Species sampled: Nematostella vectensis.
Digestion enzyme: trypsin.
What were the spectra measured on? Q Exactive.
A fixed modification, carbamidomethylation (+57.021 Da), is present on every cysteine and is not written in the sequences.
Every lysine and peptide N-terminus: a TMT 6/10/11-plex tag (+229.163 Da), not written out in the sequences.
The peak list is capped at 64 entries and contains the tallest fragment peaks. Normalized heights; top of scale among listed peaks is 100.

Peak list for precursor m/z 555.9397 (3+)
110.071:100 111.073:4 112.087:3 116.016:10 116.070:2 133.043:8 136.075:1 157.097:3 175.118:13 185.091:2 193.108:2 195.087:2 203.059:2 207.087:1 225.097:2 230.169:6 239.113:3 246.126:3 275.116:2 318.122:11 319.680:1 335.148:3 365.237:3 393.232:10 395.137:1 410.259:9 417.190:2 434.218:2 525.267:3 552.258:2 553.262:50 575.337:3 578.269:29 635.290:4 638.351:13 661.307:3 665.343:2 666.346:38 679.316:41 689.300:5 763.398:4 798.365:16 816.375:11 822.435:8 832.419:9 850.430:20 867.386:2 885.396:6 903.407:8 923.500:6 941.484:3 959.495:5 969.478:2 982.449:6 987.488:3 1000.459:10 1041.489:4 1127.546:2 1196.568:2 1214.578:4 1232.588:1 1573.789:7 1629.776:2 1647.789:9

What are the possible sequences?
YCLPSHTGSVCR
P(correct): 99%
Lower-ranked matches: -

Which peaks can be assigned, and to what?
110.071 immonium H, 111.073 immonium H+i, 112.087 immonium R-NH3, 133.043 immonium C(cam), 136.075 immonium Y, 157.097 int. PS-CO, 175.118 y1, 185.091 int. PS, 207.087 int. SH-H2O, 225.097 int. SH, 230.169 whole tag, 239.113 int. HT, 318.122 y2-NH3, 335.148 y2, 365.237 a1, 393.232 b1, 417.190 y3-NH3, 434.218 y3, 525.267 a2, 553.262 b2, 578.269 y5, 638.351 a3, 661.307 y6-H2O, 666.346 b3, 679.316 y6, 763.398 b4, 798.365 y7-H2O, 816.375 y7, 822.435 a5, 832.419 b5-H2O, 850.430 b5, 885.396 y8-H2O, 903.407 y8, 959.495 a6, 969.478 b6-H2O, 982.449 y9-H2O, 987.488 b6, 1000.459 y9, 1127.546 b8-H2O, 1214.578 b9-H2O, 1232.588 b9